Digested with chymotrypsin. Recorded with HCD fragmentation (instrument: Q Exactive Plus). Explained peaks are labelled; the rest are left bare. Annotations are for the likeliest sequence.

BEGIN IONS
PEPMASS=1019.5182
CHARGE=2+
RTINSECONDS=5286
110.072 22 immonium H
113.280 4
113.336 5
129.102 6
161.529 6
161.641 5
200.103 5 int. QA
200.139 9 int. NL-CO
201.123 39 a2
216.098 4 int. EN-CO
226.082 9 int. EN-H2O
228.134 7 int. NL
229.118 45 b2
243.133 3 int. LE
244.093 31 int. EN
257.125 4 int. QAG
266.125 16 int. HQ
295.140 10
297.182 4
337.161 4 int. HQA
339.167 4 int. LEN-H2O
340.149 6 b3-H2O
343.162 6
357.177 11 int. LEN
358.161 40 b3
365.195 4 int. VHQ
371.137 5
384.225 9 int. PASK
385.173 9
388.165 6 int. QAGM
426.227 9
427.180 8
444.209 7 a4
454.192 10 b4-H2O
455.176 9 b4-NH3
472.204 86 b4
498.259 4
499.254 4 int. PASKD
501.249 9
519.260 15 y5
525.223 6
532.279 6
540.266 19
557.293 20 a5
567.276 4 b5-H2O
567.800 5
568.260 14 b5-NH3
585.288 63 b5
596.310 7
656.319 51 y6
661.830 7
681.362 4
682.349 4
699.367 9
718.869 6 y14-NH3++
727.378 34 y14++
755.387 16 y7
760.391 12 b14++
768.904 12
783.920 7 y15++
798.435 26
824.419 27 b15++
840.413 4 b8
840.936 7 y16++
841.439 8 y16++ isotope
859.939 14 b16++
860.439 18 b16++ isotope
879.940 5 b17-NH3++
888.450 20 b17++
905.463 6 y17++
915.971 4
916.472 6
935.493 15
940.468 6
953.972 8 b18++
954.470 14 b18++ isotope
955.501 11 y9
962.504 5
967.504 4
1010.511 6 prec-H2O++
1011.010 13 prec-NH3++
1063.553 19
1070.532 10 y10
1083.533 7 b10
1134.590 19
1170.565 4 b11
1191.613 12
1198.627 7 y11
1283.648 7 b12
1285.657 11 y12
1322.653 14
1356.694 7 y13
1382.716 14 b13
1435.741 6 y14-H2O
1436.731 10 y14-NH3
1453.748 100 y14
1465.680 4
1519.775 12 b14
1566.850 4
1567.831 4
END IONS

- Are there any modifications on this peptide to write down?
  No.

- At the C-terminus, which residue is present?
  It is leucine or isoleucine (L/I).

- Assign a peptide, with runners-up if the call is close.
    DLENLPASKDSIVHQAGML	99%

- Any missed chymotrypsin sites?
  1 skipped, after L2.

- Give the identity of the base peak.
  Identity of m/z 1453.748: y14 - the last 14 residues (PASKDSIVHQAGML), charge 1+.

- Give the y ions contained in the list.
  y5, y6, y7, y9, y10, y11, y12, y13, y14, y15, y16 and y17.

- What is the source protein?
  Actin-related protein 2/3 complex subunit 2 (ARPC2, O15144), residues 98 to 116.